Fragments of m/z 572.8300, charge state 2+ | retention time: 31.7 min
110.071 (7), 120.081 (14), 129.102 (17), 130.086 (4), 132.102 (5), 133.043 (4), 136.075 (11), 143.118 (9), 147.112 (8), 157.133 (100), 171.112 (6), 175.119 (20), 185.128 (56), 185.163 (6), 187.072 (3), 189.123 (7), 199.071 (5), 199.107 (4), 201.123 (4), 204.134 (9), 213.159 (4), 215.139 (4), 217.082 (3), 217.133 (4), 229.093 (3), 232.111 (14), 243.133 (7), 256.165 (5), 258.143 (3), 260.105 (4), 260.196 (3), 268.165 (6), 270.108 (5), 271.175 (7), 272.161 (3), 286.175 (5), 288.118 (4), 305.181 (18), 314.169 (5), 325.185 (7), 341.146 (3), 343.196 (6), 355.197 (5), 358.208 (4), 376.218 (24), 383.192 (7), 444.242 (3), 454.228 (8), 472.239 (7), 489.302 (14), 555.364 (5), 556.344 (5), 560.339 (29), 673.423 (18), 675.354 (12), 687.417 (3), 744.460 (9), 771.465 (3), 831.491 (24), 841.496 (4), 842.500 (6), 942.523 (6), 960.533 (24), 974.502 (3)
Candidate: ALESAIAIATGK (99%)
Calculated monoisotopic mass: 1143.6499 Da
Matched intensity: 68%
Bond coverage: 10 of 11
From protein: Pro-cathepsin H (CTSH, P09668)
Neutral mass: 1143.645 Da
Order taken from the database: A1-L2
Fragment ions: 129.102 y1-18, 130.086 y1-17, 147.112 y1, 157.133 a2, 185.128 b2, 199.071 internal ES-18, 204.134 y2, 215.139 internal LE-28, 217.082 internal ES, 243.133 internal LE, 256.165 internal AIA, 270.108 internal ESA-18, 272.161 y6-17^2+, 286.175 a3, 288.118 internal ESA, 305.181 y3, 314.169 b3, 343.196 internal SAIA, 358.208 y4-18, 376.218 y4, 383.192 b4-18, 444.242 a5, 454.228 b5-18, 472.239 b5, 489.302 y5, 560.339 y6, 673.423 y7, 744.460 y8, 831.491 y9, 942.523 y10-18, 960.533 y10

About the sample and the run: The biological material was derived from Homo sapiens. Conditions of this sample: material: urine; clinical group: healthy; extract: protein fraction (ultrafiltration retentate, digested); fraction: fraction 3-5; method: LC-MS/MS, Q Exactive. Fragmented using HCD.